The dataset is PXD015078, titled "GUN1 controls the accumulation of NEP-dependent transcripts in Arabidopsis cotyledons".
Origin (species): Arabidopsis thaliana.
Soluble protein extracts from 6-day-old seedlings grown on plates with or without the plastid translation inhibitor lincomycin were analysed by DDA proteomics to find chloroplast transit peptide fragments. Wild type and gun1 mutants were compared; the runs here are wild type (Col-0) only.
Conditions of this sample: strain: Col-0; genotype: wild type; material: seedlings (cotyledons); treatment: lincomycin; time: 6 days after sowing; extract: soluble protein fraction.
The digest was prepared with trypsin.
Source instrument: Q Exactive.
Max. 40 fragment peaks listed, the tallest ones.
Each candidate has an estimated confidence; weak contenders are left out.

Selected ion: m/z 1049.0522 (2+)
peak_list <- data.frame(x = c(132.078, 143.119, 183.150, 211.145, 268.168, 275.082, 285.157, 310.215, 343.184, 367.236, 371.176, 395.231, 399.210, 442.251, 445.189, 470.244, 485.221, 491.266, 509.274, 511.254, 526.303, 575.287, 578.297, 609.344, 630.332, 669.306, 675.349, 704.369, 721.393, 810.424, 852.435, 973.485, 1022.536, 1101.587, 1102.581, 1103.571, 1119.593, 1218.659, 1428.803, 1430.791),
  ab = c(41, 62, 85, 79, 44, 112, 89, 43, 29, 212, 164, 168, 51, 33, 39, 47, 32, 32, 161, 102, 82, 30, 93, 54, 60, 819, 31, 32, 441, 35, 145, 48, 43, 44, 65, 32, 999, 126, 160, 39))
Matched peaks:
y10: 1119.593
b6: 669.306
y6: 721.393
a4: 367.236
b4: 395.231
internal C[Carbamidomethyl]PI: 371.176
b5: 509.274
y13: 1428.803
y7: 852.435
y11: 1218.659
internal NC[Carbamidomethyl]: 275.082
y4: 511.254
internal GIN: 285.157
internal PI-CO: 183.150
internal PI: 211.145
internal PGIMPI: 609.344
internal PGIM: 399.210
internal C[Carbamidomethyl]PIV: 470.244
y10-H2O: 1101.587
internal PGI: 268.168
internal PIV: 310.215
y9: 1022.536
internal GINC[Carbamidomethyl]: 445.189
internal INC[Carbamidomethyl]P: 485.221
b5-H2O: 491.266
y6-NH3: 704.369
internal PISNY: 575.287
Top candidate: [Gln->pyro-Glu]-QIGINC[Carbamidomethyl]PIVPGIMPISNYK (0.99)
PTMs: cyclisation to pyroglutamate on the N-terminus and carbamidomethylation on C6
Elemental formula: C95H153N23O26S2
Precursor mass error: +4.8 ppm
Cleavages seen: 9 of 18
Residues the ladder does not order: Q1-I4, P7-I8, G11-I12, P14-I15, S16-K19